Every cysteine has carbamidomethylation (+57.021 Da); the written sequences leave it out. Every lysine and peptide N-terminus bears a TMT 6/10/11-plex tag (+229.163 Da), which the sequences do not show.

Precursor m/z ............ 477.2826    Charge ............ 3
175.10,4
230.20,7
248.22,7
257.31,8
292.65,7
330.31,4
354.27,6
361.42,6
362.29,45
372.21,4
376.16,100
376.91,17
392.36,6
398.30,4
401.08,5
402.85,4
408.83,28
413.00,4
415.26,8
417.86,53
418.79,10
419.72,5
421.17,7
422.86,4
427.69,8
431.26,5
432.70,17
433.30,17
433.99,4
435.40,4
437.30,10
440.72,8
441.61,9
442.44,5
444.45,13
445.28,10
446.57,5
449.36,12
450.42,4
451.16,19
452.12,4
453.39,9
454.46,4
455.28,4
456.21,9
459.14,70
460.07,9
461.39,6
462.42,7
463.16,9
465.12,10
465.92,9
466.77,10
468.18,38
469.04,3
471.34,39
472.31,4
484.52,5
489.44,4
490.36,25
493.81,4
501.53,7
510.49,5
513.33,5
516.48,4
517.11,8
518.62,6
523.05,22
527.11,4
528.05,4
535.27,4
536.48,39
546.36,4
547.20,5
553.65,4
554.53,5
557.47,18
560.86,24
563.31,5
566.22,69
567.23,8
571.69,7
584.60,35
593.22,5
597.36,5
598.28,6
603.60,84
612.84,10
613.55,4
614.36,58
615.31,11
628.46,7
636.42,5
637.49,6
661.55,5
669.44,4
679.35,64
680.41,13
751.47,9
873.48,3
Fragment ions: 175.10 = y1, 376.16 = b5++, 408.83 = y6++, 432.70 = b6++, 437.30 = y7++, 444.45 = b2, 451.16 = y3, 452.12 = y3 isotope, 471.34 = parent-H2O+++, 490.36 = b7++, 557.47 = b3, 566.22 = y4, 567.23 = y4 isotope, 614.36 = b4, 615.31 = b4 isotope, 679.35 = y5, 680.41 = y5 isotope, 751.47 = b5, 873.48 = y7
Assignment: TLLGHLDYIR - 99%
PTMs: only the fixed ones
Formula: C63[13C]4H109N16[15N]O17
Calculated mass: 1428.8292 Da
Mass error: -2.2 ppm
Matched intensity: 37%
Backbone bonds with an ion: 7 of 9
Source protein: Coatomer subunit alpha (Copa, G3V6T1)
Location: 91-100
Taxon: Rattus norvegicus
Measured neutral mass: 1428.826 Da
Termini: one end was not made by the enzyme

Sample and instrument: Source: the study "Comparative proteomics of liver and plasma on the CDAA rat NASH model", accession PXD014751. This sample is of Rattus norvegicus origin. Sample conditions: strain: Han Wistar (RjHan:WI); time: 12 weeks on diet; diet: CDAA and CSAA animals mixed in one TMT plex. enzyme=trypsin. Measured on Orbitrap Fusion Lumos (CID). MS2 resolution: low (0.5 m/z tolerance).